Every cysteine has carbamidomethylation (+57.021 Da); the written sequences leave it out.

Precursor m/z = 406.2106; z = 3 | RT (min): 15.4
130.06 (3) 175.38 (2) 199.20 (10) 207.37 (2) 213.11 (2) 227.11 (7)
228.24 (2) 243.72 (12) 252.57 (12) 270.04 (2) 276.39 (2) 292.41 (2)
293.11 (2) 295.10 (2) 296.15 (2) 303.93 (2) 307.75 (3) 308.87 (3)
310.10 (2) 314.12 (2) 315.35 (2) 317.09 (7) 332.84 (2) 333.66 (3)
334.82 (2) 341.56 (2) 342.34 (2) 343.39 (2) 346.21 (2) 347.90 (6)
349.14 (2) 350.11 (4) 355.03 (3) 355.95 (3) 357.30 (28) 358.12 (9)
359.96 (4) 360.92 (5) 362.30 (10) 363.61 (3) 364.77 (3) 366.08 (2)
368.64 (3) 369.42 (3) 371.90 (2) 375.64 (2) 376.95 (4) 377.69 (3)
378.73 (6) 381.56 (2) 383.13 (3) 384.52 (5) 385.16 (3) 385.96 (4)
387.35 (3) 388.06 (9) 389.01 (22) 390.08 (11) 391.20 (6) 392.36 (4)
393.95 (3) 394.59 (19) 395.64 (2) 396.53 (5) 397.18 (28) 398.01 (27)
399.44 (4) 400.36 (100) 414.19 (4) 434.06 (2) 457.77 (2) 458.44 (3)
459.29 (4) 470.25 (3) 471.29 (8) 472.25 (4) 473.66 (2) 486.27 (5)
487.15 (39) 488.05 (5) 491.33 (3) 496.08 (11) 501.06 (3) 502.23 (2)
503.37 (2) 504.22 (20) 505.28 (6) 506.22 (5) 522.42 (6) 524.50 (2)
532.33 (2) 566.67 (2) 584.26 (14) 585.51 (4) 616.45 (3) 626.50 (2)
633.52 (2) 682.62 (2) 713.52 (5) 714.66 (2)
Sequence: LIDELENSQR, 0.99
Mods: none
Calculated mass: 1215.6095 Da
Bonds covered: 4 of 9
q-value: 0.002
Taxon: Mus musculus
Neutral mass: 1215.610 Da
Explained peaks: y4 (504.22), y4(2+) (252.57), y8(2+) (496.08), b2 (227.11), b4 (471.29), b5 (584.26), b6(2+) (357.30), a2 (199.20), precursor-18(3+) (400.36), b4 iso1 (472.25), y4 iso1 (505.28)

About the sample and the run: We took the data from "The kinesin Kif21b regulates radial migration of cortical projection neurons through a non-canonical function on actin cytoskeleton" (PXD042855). Taxonomy: Mus musculus. Kif21b or control IgG immunoprecipitation from E18 cortex lysate, TCA precipitation, reduction/alkylation, Lys-C/trypsin digestion, C18 desalting; nano-LC C18 90 min gradient, positive DDA top20 CID, injected in triplicate. Recorded for this sample: material: brain cortex; time: embryonic day 18. Enzyme: trypsin. Fragmentation was carried out by CID, with Orbitrap Exploris 480 as the instrument. Fragments were measured at unit resolution, so match them within 0.5 m/z.